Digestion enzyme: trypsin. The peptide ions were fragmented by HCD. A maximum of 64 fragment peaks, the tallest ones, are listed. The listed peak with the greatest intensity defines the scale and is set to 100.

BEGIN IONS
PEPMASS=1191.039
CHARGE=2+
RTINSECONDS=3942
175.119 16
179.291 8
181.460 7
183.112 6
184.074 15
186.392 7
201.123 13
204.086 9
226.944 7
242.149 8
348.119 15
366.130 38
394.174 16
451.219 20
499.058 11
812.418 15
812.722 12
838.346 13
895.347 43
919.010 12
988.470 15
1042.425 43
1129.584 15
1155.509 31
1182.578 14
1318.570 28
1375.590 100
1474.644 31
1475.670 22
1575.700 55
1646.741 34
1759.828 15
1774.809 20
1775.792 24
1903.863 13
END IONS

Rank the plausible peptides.
YSDIQQATVGYLFGGTC[+57.0215]C[+57.0215]GQR (99%)

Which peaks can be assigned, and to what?
ion	m/z
y1	175.119
internal-TV-H2O	183.112
internal-TV	201.123
internal-IQ	242.149
b3-H2O	348.119
b3	366.130
y7	838.346
y8	895.347
b9-H2O	988.470
y9	1042.425
y10	1155.509
y11	1318.570
y12	1375.590
y13	1474.644
y14	1575.700
y15	1646.741
y16	1774.809

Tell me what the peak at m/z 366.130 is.
The annotation at m/z 366.130 is b3, which stands for the first 3 residues (YSD), charge 1+.